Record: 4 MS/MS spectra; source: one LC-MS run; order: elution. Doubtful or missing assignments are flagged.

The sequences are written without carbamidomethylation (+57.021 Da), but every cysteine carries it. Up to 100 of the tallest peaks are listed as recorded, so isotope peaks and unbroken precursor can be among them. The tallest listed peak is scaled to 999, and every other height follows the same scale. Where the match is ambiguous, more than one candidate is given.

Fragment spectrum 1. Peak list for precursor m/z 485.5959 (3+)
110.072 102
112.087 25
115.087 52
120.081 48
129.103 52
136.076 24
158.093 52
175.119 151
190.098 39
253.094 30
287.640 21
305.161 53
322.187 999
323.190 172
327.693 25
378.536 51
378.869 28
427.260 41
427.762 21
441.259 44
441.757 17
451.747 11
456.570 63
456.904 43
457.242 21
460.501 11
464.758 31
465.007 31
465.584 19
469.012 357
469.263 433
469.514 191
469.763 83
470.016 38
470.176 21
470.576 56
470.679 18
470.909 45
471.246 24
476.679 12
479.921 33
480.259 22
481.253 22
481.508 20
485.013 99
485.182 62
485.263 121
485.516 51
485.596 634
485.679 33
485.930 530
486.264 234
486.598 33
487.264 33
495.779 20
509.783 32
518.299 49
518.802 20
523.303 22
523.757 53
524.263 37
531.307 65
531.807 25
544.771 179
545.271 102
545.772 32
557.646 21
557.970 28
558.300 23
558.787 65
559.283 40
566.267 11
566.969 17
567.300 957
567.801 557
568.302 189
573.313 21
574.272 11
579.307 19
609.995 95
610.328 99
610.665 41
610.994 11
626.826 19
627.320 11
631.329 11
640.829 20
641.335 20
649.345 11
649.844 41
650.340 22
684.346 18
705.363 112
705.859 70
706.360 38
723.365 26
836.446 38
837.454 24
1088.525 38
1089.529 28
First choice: no peptide assigned

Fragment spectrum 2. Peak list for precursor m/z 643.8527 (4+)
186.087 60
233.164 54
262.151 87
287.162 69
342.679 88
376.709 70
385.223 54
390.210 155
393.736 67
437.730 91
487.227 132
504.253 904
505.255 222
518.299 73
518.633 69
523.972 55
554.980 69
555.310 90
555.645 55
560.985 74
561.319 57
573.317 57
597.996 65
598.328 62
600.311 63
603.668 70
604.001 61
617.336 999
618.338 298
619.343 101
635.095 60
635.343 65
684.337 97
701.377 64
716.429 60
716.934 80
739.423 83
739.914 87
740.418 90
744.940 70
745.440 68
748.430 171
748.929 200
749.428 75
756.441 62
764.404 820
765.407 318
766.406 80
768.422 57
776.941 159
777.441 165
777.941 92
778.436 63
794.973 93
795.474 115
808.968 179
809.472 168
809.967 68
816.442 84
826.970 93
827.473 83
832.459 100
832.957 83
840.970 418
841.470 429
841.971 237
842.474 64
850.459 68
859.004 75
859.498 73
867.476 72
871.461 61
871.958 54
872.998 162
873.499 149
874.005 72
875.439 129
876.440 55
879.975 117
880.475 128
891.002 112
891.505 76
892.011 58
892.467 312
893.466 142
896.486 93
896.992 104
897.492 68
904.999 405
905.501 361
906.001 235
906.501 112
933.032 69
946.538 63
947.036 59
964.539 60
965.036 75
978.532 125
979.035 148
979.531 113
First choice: QLR[Dimethyl]M[Oxidation]QLQQR[Dimethyl]LQGQQFLNQSR (fairly high)
Annotation:
int QG 186.09
y2 262.15
b4^2 287.16
b5-NH3^2 342.68
y3 390.21
y7-H2O^2 437.73
y4-NH3 487.23
y4 504.25
y4 M+1 505.26
b12^3 518.30
b12^3 M+1 518.63
b4-H2O 555.31
b13^3 560.99
b13^3 M+1 561.32
b4 573.32
y5-NH3 600.31
b14^3 603.67
b14^3 M+1 604.00
y5 617.34
y5 M+1 618.34
y5 M+2 619.34
b5 701.38
b11-H2O^2 739.42
b11-NH3^2 739.91
b11-NH3^2 M+1 740.42
b11^2 748.43
b11^2 M+1 748.93
b11^2 M+2 749.43
y6 764.40
y6 M+1 765.41
y6 M+2 766.41
b12-NH3^2 768.42
b12^2 776.94
b12^2 M+1 777.44
b12^2 M+2 777.94
b12^2 M+3 778.44
b13-NH3^2 832.46
b13-NH3^2 M+1 832.96
b13^2 840.97
b13^2 M+1 841.47
b13^2 M+2 841.97
b13^2 M+3 842.47
y14-NH3^2 871.46
y14-NH3^2 M+1 871.96
y7-NH3 875.44
y7-NH3 M+1 876.44
y14^2 879.98
y14^2 M+1 880.48
y7 892.47
y7 M+1 893.47
b14-NH3^2 896.49
b14-NH3^2 M+1 896.99
b14-NH3^2 M+2 897.49
b14^2 905.00
b14^2 M+1 905.50
b14^2 M+2 906.00
b14^2 M+3 906.50
b15^2 978.53
b15^2 M+1 979.04
b15^2 M+2 979.53

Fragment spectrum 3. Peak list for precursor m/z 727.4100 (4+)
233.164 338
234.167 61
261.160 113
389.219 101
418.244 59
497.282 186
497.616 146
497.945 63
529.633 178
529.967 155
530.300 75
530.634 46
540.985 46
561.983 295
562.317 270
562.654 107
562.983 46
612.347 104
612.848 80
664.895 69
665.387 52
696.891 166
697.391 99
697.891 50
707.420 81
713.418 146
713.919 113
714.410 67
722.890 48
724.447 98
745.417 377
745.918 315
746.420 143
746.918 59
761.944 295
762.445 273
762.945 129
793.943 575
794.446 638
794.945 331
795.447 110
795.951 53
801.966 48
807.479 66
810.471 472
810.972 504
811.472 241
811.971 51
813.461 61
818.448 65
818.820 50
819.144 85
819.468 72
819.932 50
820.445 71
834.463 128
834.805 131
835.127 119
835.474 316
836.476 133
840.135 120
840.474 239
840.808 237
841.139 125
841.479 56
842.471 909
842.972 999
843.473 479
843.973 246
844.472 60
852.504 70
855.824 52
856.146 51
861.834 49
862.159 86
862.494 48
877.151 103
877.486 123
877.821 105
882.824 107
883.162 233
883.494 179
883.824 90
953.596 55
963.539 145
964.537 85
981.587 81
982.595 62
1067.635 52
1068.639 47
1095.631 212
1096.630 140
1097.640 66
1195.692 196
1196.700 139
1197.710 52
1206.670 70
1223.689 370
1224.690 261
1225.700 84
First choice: FIQPR[Dimethyl]PTLNQPPPPLIR[Dimethyl]PANSM[Oxidation]PPR (fairly high)
Annotation:
a2 233.16
a2 M+1 234.17
b2 261.16
b3 389.22
y13^3 497.28
y13^3 M+1 497.62
y14^3 529.63
y14^3 M+1 529.97
y14^3 M+2 530.30
y14^3 M+3 530.63
y15^3 561.98
y15^3 M+1 562.32
y15^3 M+2 562.65
y15^3 M+3 562.98
b10^2 612.35
b10^2 M+1 612.85
y12-CH4SO^2 664.90
y12^2 696.89
y12^2 M+1 697.39
y12^2 M+2 697.89
int PR[Dimethyl]PTLN 707.42
y13-CH4SO^2 713.42
y13-CH4SO^2 M+1 713.92
y13^2 745.42
y13^2 M+1 745.92
y13^2 M+2 746.42
y13^2 M+3 746.92
y14-CH4SO^2 761.94
y14-CH4SO^2 M+1 762.45
y14-CH4SO^2 M+2 762.95
y14^2 793.94
y14^2 M+1 794.45
y14^2 M+2 794.95
y14^2 M+3 795.45
y15-CH4SO^2 810.47
y15-CH4SO^2 M+1 810.97
y15-CH4SO^2 M+2 811.47
y15-CH4SO^2 M+3 811.97
y22^3 840.14
y22^3 M+1 840.47
y22^3 M+2 840.81
y22^3 M+3 841.14
y15^2 842.47
y15^2 M+1 842.97
y15^2 M+2 843.47
y15^2 M+3 843.97
y23^3 882.82
y23^3 M+1 883.16
y23^3 M+2 883.49
y23^3 M+3 883.82
a8 953.60
b8 981.59
b8 M+1 982.60
a9 1067.64
a9 M+1 1068.64
b9 1095.63
b9 M+1 1096.63
b9 M+2 1097.64
a10 1195.69
a10 M+1 1196.70
a10 M+2 1197.71
b10-NH3 1206.67
b10 1223.69
b10 M+1 1224.69
b10 M+2 1225.70

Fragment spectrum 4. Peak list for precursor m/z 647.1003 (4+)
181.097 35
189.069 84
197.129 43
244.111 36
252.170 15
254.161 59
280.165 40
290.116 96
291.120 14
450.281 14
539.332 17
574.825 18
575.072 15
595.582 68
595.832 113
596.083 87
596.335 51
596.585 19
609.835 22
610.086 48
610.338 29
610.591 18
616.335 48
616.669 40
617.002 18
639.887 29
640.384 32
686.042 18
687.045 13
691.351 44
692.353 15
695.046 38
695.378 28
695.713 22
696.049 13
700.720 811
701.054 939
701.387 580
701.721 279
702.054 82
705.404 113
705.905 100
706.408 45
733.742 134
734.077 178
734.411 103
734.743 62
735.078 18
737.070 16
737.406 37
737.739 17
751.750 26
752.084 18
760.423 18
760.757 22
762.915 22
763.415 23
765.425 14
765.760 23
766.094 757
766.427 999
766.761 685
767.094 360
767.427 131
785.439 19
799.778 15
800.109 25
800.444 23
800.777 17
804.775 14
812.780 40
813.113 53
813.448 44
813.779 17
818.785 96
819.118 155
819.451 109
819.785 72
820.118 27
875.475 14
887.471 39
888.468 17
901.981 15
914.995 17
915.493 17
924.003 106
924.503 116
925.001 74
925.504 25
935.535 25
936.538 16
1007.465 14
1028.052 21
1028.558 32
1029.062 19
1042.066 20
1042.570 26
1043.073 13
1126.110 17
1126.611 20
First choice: MGTPVPRPPQDMGQIGVR[Dimethyl]TPLGPR (medium)
Annotation:
b2 189.07
int PV 197.13
y2-H2O 254.16
b3 290.12
b3 M+1 291.12
int PVPR 450.28
y5 539.33
y21^4 574.83
y21^4 M+1 575.07
y17^3 616.34
y17^3 M+1 616.67
y17^3 M+2 617.00
y12^2 639.89
y6 640.38
int PRPPQD 691.35
int PRPPQD M+1 692.35
y19^3 700.72
y19^3 M+1 701.05
y19^3 M+2 701.39
y19^3 M+3 701.72
y13^2 705.40
y13^2 M+1 705.91
y13^2 M+2 706.41
y20^3 733.74
y20^3 M+1 734.08
y20^3 M+2 734.41
y20^3 M+3 734.74
y14^2 762.92
y14^2 M+1 763.42
y21^3 766.09
y21^3 M+1 766.43
y21^3 M+2 766.76
y21^3 M+3 767.09
y22^3 799.78
y22^3 M+1 800.11
y22^3 M+2 800.44
y22^3 M+3 800.78
y23^3 818.79
y23^3 M+1 819.12
y23^3 M+2 819.45
y23^3 M+3 819.79
y16^2 875.48
y17-H2O^2 915.00
y17-H2O^2 M+1 915.49
y17^2 924.00
y17^2 M+1 924.50
y17^2 M+2 925.00
y17^2 M+3 925.50
y19-NH3^2 1042.07
y19-NH3^2 M+1 1042.57
y19-NH3^2 M+2 1043.07

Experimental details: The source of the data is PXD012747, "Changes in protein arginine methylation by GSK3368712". The origin of the sample is Homo sapiens. Protease: trypsin. Fragmentation used: HCD.